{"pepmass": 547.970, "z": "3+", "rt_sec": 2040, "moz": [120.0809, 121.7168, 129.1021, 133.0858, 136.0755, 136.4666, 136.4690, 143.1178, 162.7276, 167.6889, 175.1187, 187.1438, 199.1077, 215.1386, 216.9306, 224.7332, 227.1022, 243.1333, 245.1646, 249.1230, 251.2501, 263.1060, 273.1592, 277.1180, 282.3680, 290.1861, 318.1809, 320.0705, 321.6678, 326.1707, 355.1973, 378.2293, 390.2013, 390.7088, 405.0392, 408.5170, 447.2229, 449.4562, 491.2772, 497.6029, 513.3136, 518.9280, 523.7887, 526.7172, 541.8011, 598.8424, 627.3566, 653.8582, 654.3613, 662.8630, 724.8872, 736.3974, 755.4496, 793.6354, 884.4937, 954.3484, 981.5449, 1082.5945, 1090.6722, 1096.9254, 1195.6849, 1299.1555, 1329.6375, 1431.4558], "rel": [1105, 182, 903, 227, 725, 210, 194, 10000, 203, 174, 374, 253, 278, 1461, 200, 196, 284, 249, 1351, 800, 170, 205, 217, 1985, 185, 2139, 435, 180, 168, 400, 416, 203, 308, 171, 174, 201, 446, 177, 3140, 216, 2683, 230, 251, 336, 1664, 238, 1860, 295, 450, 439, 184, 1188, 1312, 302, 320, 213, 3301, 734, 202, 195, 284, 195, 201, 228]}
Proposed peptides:
- (cam)-LFEITPEKNPQLR: 0.85
- another sequence or form: 0.15
Modifications: carbamidomethylation on the N-terminus | Theoretical neutral mass: 1640.8886 Da | Share of listed intensity explained: 80% | Bonds covered: 10 of 12 | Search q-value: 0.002 | Observed mass: 1640.888 Da
Peak labels: imm. F at 120.08; a(1) at 143.12; y(1) at 175.12; int IT-CO at 187.14; int TP at 199.11; int IT at 215.14; int PE at 227.10; int EI at 243.13; int FE-CO at 249.12; int FE at 277.12; a(2) at 290.19; b(2) at 318.18; int PEK at 355.20; y(6)++ at 378.23; int FEI at 390.20; b(3) at 447.22; y(8)++ at 491.28; y(4) at 513.31; y(9)++ at 541.80; y(5) at 627.36; y(11)-H2O++ at 653.86; y(11)-H2O++ iso1 at 654.36; y(11)++ at 662.86; y(12)++ at 736.40; y(6) at 755.45; y(7) at 884.49; y(8) at 981.54; y(9) at 1082.59; y(10) at 1195.68

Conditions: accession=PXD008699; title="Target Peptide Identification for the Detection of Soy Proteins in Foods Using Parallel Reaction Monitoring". In terms of species, the sample is from Glycine max. Conditions of this sample: material: seed (soy ingredient); extract: Tris-HCl urea DTT PVPP buffer, tryptic digest. Digestion: trypsin. Mass spectrometer: Q Exactive. Fragmentation method: HCD.